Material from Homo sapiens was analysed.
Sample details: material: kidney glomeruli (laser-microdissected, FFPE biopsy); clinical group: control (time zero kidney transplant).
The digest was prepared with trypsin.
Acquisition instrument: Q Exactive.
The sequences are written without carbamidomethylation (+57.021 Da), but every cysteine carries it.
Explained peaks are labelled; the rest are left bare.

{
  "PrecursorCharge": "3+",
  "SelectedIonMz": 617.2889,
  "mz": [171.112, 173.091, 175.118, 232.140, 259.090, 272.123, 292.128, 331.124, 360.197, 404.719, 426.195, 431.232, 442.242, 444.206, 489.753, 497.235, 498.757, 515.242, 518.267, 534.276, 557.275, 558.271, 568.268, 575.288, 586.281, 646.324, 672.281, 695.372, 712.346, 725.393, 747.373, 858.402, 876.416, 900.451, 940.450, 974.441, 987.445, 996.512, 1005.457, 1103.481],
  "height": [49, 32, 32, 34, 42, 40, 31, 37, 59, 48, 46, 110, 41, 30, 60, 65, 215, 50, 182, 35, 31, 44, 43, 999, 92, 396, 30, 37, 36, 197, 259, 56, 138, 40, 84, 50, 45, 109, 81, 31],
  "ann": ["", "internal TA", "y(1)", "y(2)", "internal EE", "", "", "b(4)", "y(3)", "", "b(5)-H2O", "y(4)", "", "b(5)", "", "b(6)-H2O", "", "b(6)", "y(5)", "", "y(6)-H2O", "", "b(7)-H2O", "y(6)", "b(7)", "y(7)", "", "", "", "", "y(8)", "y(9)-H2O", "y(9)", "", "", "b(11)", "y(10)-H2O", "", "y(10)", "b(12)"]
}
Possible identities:
1) AGN[Deamidated]SLAASTAEETAGSAQGR 0.95
Modified residues: deamidation on N3 | Chemical formula: C72H120N24O33 | Share of listed intensity explained: 73% | Backbone bonds with an ion: 14 of 19 | Measured neutral mass: 1848.845 Da